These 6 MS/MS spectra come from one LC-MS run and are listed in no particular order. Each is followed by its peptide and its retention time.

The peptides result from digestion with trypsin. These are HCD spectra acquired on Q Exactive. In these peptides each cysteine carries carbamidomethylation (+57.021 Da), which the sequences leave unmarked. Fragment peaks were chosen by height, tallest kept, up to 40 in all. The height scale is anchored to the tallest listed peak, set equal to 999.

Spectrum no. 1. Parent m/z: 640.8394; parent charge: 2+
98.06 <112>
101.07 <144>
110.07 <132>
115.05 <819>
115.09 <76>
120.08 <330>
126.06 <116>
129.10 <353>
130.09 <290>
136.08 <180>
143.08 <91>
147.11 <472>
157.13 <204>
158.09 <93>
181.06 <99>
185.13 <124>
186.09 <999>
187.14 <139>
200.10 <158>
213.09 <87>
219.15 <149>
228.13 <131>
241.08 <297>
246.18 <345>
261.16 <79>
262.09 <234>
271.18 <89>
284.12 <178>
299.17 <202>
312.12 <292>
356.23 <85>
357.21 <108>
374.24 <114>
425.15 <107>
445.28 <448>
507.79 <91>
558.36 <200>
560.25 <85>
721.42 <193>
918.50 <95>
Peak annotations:
147.11 → y1
246.18 → y2
374.24 → y3
445.28 → y4
558.36 → y5
721.42 → y6
115.05 → b1
186.09 → b2
299.17 → b3
560.25 → b5
129.10 → y1-H2O
130.09 → y1-NH3
356.23 → y3-H2O
357.21 → y3-NH3
918.50 → y8-CH4SO
158.09 → a2
271.18 → a3
157.13 → AL-CO internal
185.13 → AL internal
200.10 → AQ internal
228.13 → LN internal
262.09 → NM(+15.99) internal
425.15 → NM(+15.99)Y internal
101.07 → Q immonium
136.08 → Y immonium
Match: (+43.01)-AALNM(+15.99)YIAQVK
Reliability: probable, 90%
Not ruled out: none in contention
Elution time: 38.1 minutes

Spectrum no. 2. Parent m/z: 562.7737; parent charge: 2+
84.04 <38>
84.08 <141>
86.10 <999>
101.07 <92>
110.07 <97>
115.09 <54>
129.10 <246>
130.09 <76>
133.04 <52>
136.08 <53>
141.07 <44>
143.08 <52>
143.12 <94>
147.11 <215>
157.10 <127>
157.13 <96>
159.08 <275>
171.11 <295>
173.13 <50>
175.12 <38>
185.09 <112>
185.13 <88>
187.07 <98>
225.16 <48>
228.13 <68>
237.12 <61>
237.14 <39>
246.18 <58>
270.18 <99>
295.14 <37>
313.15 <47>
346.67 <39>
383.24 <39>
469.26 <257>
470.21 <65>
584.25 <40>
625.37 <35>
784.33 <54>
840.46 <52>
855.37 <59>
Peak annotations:
147.11 → y1
470.21 → y3
584.25 → y4
784.33 → y6
855.37 → y7
171.11 → b2
270.18 → b3
129.10 → y1-H2O
130.09 → y1-NH3
143.12 → a2
115.09 → AA-CO internal
143.08 → AA internal
157.10 → GV internal
228.13 → GVA internal
84.08 → K-NH3 immonium
86.10 → L/I immonium
133.04 → C(cam) immonium
136.08 → Y immonium
Match: IGVAAQ(+0.98)NCYK
Reliability: probable, 90%
Not ruled out: IGVAAQN(+0.98)CYK [unlikely, 5%]
Elution time: 13.6 minutes

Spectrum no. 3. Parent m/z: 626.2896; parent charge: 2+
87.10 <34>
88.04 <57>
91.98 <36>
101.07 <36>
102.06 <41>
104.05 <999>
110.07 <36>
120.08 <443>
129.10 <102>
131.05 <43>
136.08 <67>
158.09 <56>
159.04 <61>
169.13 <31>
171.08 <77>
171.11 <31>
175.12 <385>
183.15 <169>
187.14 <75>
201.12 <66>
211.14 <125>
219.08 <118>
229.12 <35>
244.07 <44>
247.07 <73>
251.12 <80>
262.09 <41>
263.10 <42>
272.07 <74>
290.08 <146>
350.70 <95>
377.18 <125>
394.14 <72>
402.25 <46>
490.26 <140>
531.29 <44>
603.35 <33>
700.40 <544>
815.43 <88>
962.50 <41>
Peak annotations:
175.12 → y1
377.18 → y3
490.26 → y4
603.35 → y5
700.40 → y6
350.70 → y6++
815.43 → y7
962.50 → y8
159.04 → b1
290.08 → b2
158.09 → y1-NH3
272.07 → b2-H2O
131.05 → a1
262.09 → a2
183.15 → PI-CO internal
201.12 → IS internal
211.14 → PI internal
263.10 → FD internal
394.14 → MFD internal
88.04 → D immonium
104.05 → M immonium
120.08 → F immonium
Match: (+43.01)-DMFDPIISDR
Reliability: probable, 85%
Not ruled out: none in contention
Elution time: 51.7 minutes

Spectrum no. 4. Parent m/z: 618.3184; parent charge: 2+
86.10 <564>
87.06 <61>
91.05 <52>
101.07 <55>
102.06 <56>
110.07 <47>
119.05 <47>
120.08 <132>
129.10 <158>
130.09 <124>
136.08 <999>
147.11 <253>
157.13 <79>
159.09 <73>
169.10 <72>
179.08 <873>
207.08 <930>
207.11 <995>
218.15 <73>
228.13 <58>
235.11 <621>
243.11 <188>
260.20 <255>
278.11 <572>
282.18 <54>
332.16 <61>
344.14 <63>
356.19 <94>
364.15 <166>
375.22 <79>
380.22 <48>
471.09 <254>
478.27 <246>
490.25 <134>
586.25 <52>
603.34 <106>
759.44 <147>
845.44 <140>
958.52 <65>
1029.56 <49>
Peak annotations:
147.11 → y1
260.20 → y2
375.22 → y3
490.25 → y4
603.34 → y5
845.44 → y7
958.52 → y8
1029.56 → y9
207.08 → b1
278.11 → b2
129.10 → y1-H2O
130.09 → y1-NH3
179.08 → a1
228.13 → LN internal
243.11 → NQ internal
344.14 → IDD internal
356.19 → LNQ internal
86.10 → L/I immonium
87.06 → N immonium
101.07 → Q immonium
136.08 → Y immonium
Match: (+43.01)-YALNQIDDIK
Reliability: probable, 90%
Not ruled out: none in contention
Elution time: 38.3 minutes

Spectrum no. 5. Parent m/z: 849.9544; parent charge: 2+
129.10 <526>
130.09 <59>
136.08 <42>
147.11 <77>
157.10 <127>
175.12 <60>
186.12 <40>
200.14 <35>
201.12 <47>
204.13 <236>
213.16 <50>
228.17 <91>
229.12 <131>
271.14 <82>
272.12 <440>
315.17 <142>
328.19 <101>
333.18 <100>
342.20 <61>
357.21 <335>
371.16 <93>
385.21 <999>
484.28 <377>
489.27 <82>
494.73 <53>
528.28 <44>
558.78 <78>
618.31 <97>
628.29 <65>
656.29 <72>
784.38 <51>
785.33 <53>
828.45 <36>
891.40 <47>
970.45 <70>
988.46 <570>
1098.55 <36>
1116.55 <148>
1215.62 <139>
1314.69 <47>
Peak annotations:
147.11 → y1
204.13 → y2
333.18 → y3
489.27 → y5
618.31 → y6
891.40 → y9
988.46 → y10
494.73 → y10++
1116.55 → y11
558.78 → y11++
1215.62 → y12
1314.69 → y13
157.10 → b1
272.12 → b2
385.21 → b3
484.28 → b4
130.09 → y1-NH3
186.12 → y2-H2O
315.17 → y3-H2O
970.45 → y10-H2O
1098.55 → y11-H2O
129.10 → a1
357.21 → a3
201.12 → DL-CO internal
213.16 → LV internal
228.17 → VK internal
229.12 → DL internal
328.19 → DLV internal
371.16 → PGTD internal
Match: (+43.01)-IDLVVKPGTDEGVEGK
Reliability: probable, 90%
Not ruled out: none in contention
Elution time: 29.6 minutes

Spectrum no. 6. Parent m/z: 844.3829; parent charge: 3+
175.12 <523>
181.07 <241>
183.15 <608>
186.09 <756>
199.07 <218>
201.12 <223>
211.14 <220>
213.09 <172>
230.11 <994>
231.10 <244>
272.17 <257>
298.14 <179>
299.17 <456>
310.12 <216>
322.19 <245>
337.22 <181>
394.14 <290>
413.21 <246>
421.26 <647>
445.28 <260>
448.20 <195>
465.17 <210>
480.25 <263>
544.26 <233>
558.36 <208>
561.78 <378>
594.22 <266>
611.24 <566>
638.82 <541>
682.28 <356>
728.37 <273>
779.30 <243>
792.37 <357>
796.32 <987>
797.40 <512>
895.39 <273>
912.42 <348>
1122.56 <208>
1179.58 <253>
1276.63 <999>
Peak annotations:
175.12 → y1
322.19 → y2
421.26 → y3
797.40 → y6
912.42 → y7
1122.56 → y9
561.78 → y9++
1179.58 → y10
1276.63 → y11
638.82 → y11++
181.07 → b1
310.12 → b2
611.24 → b5
682.28 → b6
796.32 → b7
895.39 → b8
448.20 → b8++
779.30 → b7-NH3
183.15 → PL-CO internal
186.09 → AN internal
211.14 → PL internal
213.09 → ET-H2O internal
231.10 → ET internal
480.25 → PGPLD internal
Match: (+43.01)-HETAEANVECAPGPLDNFDVFR
Reliability: probable, 90%
Not ruled out: none in contention
Elution time: 44.6 minutes